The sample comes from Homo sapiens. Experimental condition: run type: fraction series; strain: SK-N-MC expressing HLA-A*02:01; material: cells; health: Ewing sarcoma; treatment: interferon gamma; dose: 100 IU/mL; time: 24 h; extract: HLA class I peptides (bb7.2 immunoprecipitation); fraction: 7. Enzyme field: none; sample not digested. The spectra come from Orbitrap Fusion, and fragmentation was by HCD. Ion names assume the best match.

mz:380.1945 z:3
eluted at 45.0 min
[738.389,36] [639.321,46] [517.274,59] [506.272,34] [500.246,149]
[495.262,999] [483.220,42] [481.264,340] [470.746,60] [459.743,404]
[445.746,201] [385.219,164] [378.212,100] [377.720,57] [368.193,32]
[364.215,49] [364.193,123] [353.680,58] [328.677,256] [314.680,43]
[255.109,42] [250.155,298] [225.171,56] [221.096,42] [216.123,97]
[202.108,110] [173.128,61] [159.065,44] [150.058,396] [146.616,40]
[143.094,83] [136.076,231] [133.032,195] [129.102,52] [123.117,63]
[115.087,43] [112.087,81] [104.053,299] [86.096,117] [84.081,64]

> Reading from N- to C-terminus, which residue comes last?
M, that is, methionine.

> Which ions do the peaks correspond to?
150.058 → y1 +M
221.096 → y2 +A
385.219 → b3 +RLD
500.246 → b4 +D
328.677 → b5^2 +R
378.212 → b6^2 +V
459.743 → b7^2 +Y
495.262 → b8^2 +A
368.193 → b3-NH3
738.389 → b6-NH3
86.096 → Imm-L/I
104.053 → Imm-M
112.087 → Imm-R-NH3
136.076 → Imm-Y

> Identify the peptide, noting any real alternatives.
* RLDDRVYAM | 0.99

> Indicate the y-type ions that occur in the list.
y1 and y2.